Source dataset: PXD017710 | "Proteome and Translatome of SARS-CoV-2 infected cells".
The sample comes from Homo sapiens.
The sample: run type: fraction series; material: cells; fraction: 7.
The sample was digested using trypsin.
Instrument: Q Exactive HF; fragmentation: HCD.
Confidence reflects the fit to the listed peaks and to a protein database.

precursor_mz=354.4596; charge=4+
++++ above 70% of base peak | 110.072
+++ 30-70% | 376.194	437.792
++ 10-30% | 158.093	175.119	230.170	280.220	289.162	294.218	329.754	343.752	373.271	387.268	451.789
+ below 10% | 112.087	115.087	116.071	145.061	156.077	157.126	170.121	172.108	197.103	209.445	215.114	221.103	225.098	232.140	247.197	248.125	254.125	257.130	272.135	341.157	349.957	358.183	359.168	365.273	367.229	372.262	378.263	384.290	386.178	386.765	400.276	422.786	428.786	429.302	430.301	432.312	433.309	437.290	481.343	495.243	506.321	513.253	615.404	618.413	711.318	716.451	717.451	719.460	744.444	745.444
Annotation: {"y1 +R": 175.119, "y2 +G": 232.140, "y3 +G": 289.162, "y4 +S": 376.194, "y5 +H": 513.253, "y5^2": 257.130, "b1^2 +(+229.16)-K(+229.16)": 294.218, "b2^2 +V": 343.752, "b3^2 +S": 387.268, "b4^2 +E": 451.789, "y1-NH3": 158.093, "y2-NH3": 215.114, "y3-NH3": 272.135, "y4-H2O": 358.183, "y4-NH3": 359.168, "y5-H2O": 495.243, "y5-H2O^2": 248.125, "y7-H2O": 711.318, "b3-H2O^2": 378.263, "parent-H2O^4": 349.957, "internal-SG": 145.061, "internal-HS-CO": 197.103, "internal-HS": 225.098, "immonium H": 110.072, "immonium R-NH3": 112.087, "whole tag": 230.170}
Top candidate: (+229.16)-K(+229.16)VSEHSGGR - 0.99
PTMs: a TMT 6/10/11-plex tag on the N-terminus and a TMT 6/10/11-plex tag on K1; Chemical formula: C54[13C]8H105N17[15N]2O18; Monoisotopic mass: 1413.8094 Da; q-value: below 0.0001; From protein: Thioredoxin domain-containing protein 5 (TXNDC5, Q8NBS9); Location: 407-415; Organism: Homo sapiens; Neutral mass: 1413.809 Da; Order not fixed by the main ion series: none